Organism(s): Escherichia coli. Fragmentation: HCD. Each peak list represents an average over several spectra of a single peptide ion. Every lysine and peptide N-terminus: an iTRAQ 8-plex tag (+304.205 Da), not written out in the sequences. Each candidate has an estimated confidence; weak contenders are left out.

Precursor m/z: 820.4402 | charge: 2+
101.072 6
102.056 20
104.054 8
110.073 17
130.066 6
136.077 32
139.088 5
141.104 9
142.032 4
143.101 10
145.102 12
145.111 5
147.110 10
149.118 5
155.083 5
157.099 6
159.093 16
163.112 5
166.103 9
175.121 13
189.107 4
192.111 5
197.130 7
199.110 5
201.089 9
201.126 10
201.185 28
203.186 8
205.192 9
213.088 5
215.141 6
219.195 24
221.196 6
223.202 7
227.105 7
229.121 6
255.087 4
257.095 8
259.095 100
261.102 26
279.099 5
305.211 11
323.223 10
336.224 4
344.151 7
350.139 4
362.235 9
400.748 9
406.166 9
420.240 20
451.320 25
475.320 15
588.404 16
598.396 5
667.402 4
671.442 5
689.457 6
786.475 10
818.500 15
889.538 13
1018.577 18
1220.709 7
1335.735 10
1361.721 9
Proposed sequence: GLLTEAELDDIF
Est. probability: 90%
Mods: only the fixed ones; Chemical formula: C67[13C]7H118N15[15N]O25; Calculated monoisotopic mass: 1638.8659 Da; Explained intensity: 19%; Organism: Escherichia coli
Annotation: immonium E (102.06) | intact tag (305.21) | b1 (362.24) | b2 (475.32) | b3 (588.40) | b4-H2O (671.44) | b4 (689.46) | b5 (818.50) | b6 (889.54) | b7 (1018.58) | b10 (1361.72)